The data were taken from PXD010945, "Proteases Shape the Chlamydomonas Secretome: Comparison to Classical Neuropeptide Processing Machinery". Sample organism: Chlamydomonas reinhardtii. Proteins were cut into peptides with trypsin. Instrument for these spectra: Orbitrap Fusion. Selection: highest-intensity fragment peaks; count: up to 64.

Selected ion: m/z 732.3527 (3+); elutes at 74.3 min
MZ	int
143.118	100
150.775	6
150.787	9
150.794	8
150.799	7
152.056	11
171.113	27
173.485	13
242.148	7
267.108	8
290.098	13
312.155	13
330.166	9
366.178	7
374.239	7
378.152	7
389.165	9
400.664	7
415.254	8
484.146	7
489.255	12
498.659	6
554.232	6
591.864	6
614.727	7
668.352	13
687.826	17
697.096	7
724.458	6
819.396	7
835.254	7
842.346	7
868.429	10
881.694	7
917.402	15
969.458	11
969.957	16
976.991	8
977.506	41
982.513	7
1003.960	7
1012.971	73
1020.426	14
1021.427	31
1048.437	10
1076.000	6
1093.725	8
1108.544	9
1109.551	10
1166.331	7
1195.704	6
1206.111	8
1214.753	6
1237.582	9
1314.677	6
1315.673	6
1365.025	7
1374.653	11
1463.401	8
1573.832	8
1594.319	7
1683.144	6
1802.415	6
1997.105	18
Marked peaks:
- 143.118: a2
- 171.113: b2
- 267.108: internal-HE
- 290.098: internal-SSD
- 366.178: internal-VHE
- 374.239: y3
- 389.165: internal-VSSD
- 489.255: y9^2
- 687.826: y12^2
- 868.429: y15^2
- 969.458: y17^2
- 969.957: y17^2 isotope
- 977.506: y9
- 1003.960: y18-18^2
- 1012.971: y18^2
- 1108.544: y10
- 1109.551: y10 isotope
- 1237.582: y11
- 1374.653: y12
Plausible peptides:
1) AVSSDVYVHEMPGGQYTNLK: highly likely
Chemical formula: C96H147N25O32S; Protein: Uncharacterized protein (CHLRE_06g258700v5, A0A2K3DMK8); Protein's organism: Chlamydomonas reinhardtii; Neutral mass: 2194.036 Da